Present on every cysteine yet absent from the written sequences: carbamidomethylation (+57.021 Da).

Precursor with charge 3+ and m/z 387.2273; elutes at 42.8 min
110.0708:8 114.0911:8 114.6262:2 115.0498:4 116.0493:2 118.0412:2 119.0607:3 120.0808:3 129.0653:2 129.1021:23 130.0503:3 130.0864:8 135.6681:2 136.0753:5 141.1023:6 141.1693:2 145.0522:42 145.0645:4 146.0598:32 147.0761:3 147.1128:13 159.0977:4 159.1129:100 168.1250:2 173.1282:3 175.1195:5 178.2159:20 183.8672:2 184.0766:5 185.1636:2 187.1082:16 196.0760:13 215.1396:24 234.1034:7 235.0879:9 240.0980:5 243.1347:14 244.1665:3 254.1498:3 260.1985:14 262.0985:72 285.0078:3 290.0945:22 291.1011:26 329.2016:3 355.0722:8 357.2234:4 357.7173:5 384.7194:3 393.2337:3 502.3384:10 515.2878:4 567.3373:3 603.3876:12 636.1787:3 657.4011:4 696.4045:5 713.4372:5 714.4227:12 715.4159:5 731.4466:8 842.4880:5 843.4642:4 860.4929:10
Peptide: SVLEQTK[GG]LK (prob. 99%)
PTMs: a diglycine remnant of ubiquitin on K7 | Molecular formula: C50H90N14O17 | Error: -0.7 ppm | Cleavages seen: 7 of 8 | Taxon: Homo sapiens | Order not shown by the fragments: S1-V2
Ion assignments:
mz,ion
147.1128,y1
260.1985,y2
502.3384,y3
603.3876,y4
731.4466,y5
860.4929,y6
187.1082,b2
129.1021,y1-H2O
130.0864,y1-NH3
713.4372,y5-H2O
714.4227,y5-NH3
357.2234,y5-H2O²⁺
357.7173,y5-NH3²⁺
843.4642,y6-NH3
159.1129,a2

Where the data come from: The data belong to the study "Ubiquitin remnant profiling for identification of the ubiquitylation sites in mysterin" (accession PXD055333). Species: Homo sapiens. Sample details: strain: HEK293T; material: cells; genotype: mysterin wild type overexpression; extract: K-ε-GG ubiquitin remnant peptide enrichment. The proteins were cleaved with trypsin. Fragmentation: HCD; instrument: Orbitrap Fusion Lumos.